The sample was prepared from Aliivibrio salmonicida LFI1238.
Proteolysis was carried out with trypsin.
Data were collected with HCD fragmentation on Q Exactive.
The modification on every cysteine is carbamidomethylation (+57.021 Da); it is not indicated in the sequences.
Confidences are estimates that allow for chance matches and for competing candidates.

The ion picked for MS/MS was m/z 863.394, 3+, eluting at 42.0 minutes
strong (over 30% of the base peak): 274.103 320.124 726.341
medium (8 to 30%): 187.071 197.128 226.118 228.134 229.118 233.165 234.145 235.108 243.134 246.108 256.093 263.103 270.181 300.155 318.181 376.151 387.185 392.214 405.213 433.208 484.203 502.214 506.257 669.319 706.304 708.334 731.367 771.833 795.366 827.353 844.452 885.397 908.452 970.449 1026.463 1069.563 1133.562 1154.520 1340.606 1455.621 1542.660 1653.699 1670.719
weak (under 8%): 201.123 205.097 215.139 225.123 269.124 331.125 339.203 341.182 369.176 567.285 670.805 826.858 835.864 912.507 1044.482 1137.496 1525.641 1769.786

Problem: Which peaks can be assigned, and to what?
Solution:
  234.15 y2 +SK
  392.21 y4 +GT
  506.26 y5 +N
  669.32 y6 +Y
  726.34 y7 +G
  1026.46 y9 +YH
  1154.52 y10 +Q
  1340.61 y11 +W
  670.81 y11++
  1455.62 y12 +D
  1542.66 y13 +S
  771.83 y13++
  1670.72 y14 +Q
  835.86 y14++
  1769.79 y15 +V
  885.40 y15++
  970.45 y17++ +GI
  274.10 b3 +SGE
  387.19 b4 +L
  502.21 b5 +D
  706.30 b7 +FG
  708.33 y7-H2O
  1137.50 y10-NH3
  1525.64 y13-NH3
  1653.70 y14-NH3
  826.86 y14-H2O++
  827.35 y14-NH3++
  256.09 b3-H2O
  369.18 b4-H2O
  484.20 b5-H2O
  246.11 a3
  187.07 GE internal
  201.12 LD-CO internal
  205.10 FG internal
  215.14 EL-CO internal
  225.12 EL-H2O internal
  228.13 VQ internal
  229.12 LD internal
  235.11 DF-CO internal
  243.13 EL internal
  263.10 DF internal
  270.18 GIV internal
  300.16 GEL internal
  318.18 FGI internal
  320.12 DFG internal
  331.13 QSD internal
  433.21 LDFG internal

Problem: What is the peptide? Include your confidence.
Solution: SGELDFGIVQSDWQYHGYNGTSK
ID confidence: 0.99

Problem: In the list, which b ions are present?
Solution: b3, b4, b5 and b7.

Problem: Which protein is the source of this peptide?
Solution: Exported protein (VSAL_I0356, B6EL36), residues 80 to 102.

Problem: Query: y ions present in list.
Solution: y2, y4, y5, y6, y7, y9, y10, y11, y12, y13, y14, y15 and y17.

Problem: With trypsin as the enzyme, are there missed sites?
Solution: The peptide contains none.